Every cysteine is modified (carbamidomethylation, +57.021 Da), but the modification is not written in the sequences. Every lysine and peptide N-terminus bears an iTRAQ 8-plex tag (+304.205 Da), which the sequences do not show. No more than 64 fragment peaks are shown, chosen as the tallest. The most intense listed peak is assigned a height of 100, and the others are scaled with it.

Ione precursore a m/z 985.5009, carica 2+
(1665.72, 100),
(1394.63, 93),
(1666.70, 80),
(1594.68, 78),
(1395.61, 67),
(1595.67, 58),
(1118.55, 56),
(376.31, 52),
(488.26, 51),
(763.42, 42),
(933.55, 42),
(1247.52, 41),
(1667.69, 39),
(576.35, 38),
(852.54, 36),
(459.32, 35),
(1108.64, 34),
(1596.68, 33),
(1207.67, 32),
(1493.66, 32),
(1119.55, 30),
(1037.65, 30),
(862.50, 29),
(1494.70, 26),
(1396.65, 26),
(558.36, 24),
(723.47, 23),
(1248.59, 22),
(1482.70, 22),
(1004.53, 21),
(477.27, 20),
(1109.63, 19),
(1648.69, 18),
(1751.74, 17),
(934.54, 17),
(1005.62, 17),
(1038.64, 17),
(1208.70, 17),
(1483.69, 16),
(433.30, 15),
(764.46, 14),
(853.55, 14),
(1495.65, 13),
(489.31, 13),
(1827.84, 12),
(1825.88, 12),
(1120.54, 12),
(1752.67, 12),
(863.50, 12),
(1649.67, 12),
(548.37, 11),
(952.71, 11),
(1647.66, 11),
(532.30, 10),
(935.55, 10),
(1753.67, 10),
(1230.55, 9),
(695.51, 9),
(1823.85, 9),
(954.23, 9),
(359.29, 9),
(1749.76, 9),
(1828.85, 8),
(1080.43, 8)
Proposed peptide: ATVFENAAVCDEIAR
ID confidence: near certain
Modifications: only the fixed ones | Molecular formula: C77[13C]7H136N23[15N]O28S | Monoisotopic mass: 1968.9882 Da | Bonds covered: 11 of 14 | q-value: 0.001 | From protein: Transforming growth factor beta regulator 1 (Tbrg1, Q5PQK8) | Residues: 46-60 | Stretches of unproven order: C10-D11, I13-R15
Labelled peaks: y12 = 1394.63 | y14 = 1594.68 | y12 13C = 1395.61 | y14 13C = 1595.67 | y10 = 1118.55 | b1 = 376.31 | y4 = 488.26 | y6 = 763.42 | y8 = 933.55 | y11 = 1247.52 | b3 = 576.35 | b5 = 852.54 | b2-H2O = 459.32 | b8 = 1108.64 | b9 = 1207.67 | y13 = 1493.66 | y10 13C = 1119.55 | b7 = 1037.65 | y7 = 862.50 | y13 13C = 1494.70 | b3-H2O = 558.36 | b4 = 723.47 | y11 13C = 1248.59 | b11 = 1482.70 | y9 = 1004.53 | b2 = 477.27 | b8 13C = 1109.63 | y8 13C = 934.54 | y9 13C = 1005.62 | b7 13C = 1038.64 | b9 13C = 1208.70 | b11 13C = 1483.69 | y6 13C = 764.46 | b5 13C = 853.55 | y4 13C = 489.31 | y7 13C = 863.50 | a3 = 548.37 | y11-NH3 = 1230.55 | a4 = 695.51 | y3 = 359.29

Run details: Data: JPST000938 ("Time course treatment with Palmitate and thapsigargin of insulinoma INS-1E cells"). Taxon: Rattus rattus. The sample: material: INS-1E insulinoma cells; strain: INS-1E. Enzyme: trypsin. How were the spectra acquired? On LTQ Orbitrap Velos, using CID. Fragments were measured at unit resolution, so match them within 0.5 m/z.